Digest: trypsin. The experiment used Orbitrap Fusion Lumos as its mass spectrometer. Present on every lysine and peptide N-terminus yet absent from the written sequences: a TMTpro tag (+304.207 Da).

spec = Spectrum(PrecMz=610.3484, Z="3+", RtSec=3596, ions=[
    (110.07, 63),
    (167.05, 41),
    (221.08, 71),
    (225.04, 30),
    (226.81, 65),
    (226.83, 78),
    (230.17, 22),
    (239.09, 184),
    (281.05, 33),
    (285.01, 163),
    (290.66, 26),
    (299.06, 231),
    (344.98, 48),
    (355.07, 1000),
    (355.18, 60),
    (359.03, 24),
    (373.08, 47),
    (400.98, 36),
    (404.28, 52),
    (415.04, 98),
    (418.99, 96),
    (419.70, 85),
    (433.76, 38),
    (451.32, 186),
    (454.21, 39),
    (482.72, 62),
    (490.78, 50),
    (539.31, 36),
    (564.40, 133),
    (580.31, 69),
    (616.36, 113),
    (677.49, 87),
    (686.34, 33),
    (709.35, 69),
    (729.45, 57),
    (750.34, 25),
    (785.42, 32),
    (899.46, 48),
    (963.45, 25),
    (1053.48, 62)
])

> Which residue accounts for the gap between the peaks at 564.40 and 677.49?
The gap is 113.09, which matches leucine or isoleucine (L/I), residue mass 113.08.

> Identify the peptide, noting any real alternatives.
GAM[Oxidation]EESGAVLIK
Match probability: 0.99

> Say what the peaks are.
y1 at 451.32 | y2 at 564.40 | b3 at 580.31 | y9-H2O++ at 616.36 | y3 at 677.49 | b4 at 709.35 | b8 at 1053.48

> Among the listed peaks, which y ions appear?
y1, y2 and y3.

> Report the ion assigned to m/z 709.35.
The annotation at m/z 709.35 is b4, which stands for the first 4 residues (GAME), charge 1+.